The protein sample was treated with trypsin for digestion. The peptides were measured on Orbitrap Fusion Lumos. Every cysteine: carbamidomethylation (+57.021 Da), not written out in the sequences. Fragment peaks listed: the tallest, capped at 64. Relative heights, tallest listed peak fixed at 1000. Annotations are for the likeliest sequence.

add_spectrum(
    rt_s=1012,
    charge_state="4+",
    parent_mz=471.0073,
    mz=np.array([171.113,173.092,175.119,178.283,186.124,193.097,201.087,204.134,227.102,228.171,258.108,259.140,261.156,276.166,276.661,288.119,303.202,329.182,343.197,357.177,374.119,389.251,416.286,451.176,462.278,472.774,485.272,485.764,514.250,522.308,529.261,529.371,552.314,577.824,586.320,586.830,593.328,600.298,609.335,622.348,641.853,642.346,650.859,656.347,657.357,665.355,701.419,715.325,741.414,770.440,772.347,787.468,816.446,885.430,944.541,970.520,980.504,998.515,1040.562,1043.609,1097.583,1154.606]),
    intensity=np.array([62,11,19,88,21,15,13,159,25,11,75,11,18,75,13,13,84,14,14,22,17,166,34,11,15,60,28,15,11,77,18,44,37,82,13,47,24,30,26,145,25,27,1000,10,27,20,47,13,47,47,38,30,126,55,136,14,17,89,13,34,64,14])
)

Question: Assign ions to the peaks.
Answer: 175.119 = y1+ +R; 276.166 = y2+ +T; 389.251 = y3+ +L; 552.314 = y4+ +Y; 276.661 = y4++; 609.335 = y5+ +G; 186.124 = b2+ +KG; 485.272 = b5+ +LAD; 586.320 = b6+ +T; 657.357 = b7+ +A; 329.182 = b7++; 770.440 = b8+ +L; 593.328 = b12++; 665.355 = b14++ +SG; 259.140 = y2-NH3+; 656.347 = b14-H2O++

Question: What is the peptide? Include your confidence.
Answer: KGLADTALKTADSGYLTR 0.99

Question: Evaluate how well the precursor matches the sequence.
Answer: A theoretical m/z of 471.0074 puts the error at -0.1 ppm.

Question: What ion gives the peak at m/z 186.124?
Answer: m/z 186.124 represents b2+, namely the first 2 residues (KG), charge 1+.

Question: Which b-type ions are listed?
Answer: b2, b5, b6, b7, b8, b12 and b14.

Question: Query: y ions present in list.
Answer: y1, y2, y3, y4 and y5.